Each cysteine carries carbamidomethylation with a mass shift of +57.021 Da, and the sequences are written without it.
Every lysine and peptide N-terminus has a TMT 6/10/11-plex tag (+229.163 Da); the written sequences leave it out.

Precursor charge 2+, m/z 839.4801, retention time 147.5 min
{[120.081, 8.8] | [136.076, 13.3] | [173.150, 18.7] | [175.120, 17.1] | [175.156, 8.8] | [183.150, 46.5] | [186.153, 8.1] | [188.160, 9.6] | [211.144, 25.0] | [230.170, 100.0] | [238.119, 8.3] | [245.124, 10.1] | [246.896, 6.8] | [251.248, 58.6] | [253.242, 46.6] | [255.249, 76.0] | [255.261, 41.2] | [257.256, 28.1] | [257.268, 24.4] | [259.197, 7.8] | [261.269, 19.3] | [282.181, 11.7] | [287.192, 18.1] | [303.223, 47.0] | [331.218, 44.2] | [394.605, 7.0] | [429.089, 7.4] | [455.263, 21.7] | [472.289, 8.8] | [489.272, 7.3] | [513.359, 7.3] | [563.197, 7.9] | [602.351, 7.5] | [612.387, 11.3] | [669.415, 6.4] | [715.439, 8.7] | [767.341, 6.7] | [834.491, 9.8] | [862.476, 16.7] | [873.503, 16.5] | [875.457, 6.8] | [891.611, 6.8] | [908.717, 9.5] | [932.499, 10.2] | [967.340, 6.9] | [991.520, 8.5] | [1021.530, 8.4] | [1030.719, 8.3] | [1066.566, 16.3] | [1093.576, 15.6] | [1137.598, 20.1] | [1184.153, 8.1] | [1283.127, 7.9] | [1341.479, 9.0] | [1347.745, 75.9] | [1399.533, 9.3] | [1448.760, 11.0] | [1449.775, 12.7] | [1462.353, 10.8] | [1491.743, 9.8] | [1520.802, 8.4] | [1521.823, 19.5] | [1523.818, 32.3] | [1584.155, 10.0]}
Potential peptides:
- TPLAGFGYGLPISR, probability 99%
Mods: only the fixed ones | Molecular formula: C76[13C]4H125N18[15N]O20 | Mass error: +0.2 ppm | Bond coverage: 9 of 13 | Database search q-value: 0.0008 | Source protein: Protein-serine/threonine kinase (A0A3Q2CHB2) | Organism: Cyprinodon variegatus | Neutral mass: 1676.946 Da | Residues whose order the peaks leave open: P2-L3, Y8-G9, P11-S13
Peak assignments: F immonium = 120.08, Y immonium = 136.08, y1 = 175.12, cleaved tag = 230.17, y2-NH3 = 245.12, internal PLA = 282.18, a1 = 303.22, b1 = 331.22, y4-NH3 = 455.26, y4 = 472.29, a3 = 513.36, b4 = 612.39, b5 = 669.42, y8 = 862.48, b7 = 873.50, y9-H2O = 991.52, y10 = 1066.57, b9 = 1093.58, y11 = 1137.60, y13 = 1347.75

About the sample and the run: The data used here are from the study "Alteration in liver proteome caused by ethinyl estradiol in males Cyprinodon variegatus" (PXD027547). The sample was obtained from Cyprinodon variegatus. Experimental condition: run type: fraction series; material: liver; sex: male; TMT mix: 5 ethinyl estradiol 100 ng/L pools and 5 solvent control (DMSO) pools; time: 7 days exposure. The enzyme used for digestion was trypsin. Spectrometer: LTQ Orbitrap Elite.